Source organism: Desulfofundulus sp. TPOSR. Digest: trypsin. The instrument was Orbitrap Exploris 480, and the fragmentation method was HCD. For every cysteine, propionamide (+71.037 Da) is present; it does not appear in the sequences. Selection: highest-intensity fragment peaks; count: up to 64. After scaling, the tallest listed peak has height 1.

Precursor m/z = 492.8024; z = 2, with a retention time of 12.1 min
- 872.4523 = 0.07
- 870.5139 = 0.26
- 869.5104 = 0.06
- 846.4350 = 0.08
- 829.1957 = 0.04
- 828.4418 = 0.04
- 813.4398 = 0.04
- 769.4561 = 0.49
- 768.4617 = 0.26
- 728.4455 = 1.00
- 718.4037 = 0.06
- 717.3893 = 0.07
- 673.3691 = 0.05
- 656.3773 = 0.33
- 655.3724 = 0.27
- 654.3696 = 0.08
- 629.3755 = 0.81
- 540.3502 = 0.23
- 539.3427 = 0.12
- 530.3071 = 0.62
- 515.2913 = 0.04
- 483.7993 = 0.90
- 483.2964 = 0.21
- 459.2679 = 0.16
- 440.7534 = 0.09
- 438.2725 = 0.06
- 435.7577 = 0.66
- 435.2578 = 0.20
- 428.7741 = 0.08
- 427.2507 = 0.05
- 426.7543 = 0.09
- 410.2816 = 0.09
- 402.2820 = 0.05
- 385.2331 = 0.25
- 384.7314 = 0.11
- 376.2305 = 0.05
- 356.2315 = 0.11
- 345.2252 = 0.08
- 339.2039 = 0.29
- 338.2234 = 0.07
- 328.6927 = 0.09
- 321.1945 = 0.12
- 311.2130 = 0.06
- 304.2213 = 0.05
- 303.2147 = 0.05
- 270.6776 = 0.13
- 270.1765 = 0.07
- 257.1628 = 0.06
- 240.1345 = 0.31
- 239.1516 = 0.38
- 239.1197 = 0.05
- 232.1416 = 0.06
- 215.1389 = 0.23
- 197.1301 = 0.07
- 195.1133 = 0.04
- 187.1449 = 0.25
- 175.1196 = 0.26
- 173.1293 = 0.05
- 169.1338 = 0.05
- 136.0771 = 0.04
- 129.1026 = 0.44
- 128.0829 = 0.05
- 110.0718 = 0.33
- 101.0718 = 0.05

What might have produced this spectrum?
QKVVANLGR (0.99)

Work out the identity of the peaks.
- 175.12: y1
- 232.14: y2
- 345.23: y3
- 459.27: y4
- 530.31: y5
- 629.38: y6
- 728.45: y7
- 428.77: y8²⁺
- 257.16: b2
- 356.23: b3
- 239.15: b2-H2O
- 240.13: b2-NH3
- 338.22: b3-H2O
- 339.20: b3-NH3
- 438.27: b4-NH3
- 101.07: a1
- 483.80: precursor-H2O²⁺

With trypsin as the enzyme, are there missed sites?
The number of missed sites is 1: after K2.

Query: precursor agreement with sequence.
m/z calculated: 492.8011. Resulting error: +2.7 ppm.

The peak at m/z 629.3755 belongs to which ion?
m/z 629.3755 corresponds to y6, i.e. the last 6 residues (VANLGR), charge 1+.